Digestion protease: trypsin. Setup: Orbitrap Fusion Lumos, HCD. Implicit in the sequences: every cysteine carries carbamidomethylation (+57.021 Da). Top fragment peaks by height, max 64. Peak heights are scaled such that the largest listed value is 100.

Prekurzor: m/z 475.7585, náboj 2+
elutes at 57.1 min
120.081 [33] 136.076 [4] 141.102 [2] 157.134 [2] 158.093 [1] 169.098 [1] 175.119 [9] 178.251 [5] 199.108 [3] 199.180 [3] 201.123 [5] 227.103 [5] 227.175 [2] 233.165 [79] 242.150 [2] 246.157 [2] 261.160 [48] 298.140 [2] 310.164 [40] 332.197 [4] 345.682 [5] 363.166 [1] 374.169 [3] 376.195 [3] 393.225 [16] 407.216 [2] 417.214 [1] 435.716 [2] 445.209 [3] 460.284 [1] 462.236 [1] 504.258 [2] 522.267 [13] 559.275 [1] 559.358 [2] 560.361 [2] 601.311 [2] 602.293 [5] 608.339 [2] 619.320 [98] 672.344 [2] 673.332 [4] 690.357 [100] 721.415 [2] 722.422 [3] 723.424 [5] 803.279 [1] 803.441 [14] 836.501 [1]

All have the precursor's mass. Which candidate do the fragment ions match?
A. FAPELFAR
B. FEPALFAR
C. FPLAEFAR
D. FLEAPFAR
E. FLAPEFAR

Candidate E. Matched ions (b and y): 5 for A, 6 for B, 5 for C, 7 for D and 11 for E.

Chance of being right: 0.99
Assigned peaks:
120.081	imm. F
141.102	int(AP-CO)
158.093	y1-NH3
169.098	int(AP)
175.119	y1
199.108	int(PE-CO)
227.103	int(PE)
233.165	a2
246.157	y2
261.160	b2
298.140	int(APE)
310.164	y5++
332.197	b3
345.682	y6++
374.169	int(PEF)
376.195	y3-NH3
393.225	y3
445.209	int(APEF)
504.258	y4-H2O
522.267	y4
601.311	y5-H2O
602.293	y5-NH3
619.320	y5
672.344	y6-H2O
673.332	y6-NH3
690.357	y6
803.441	y7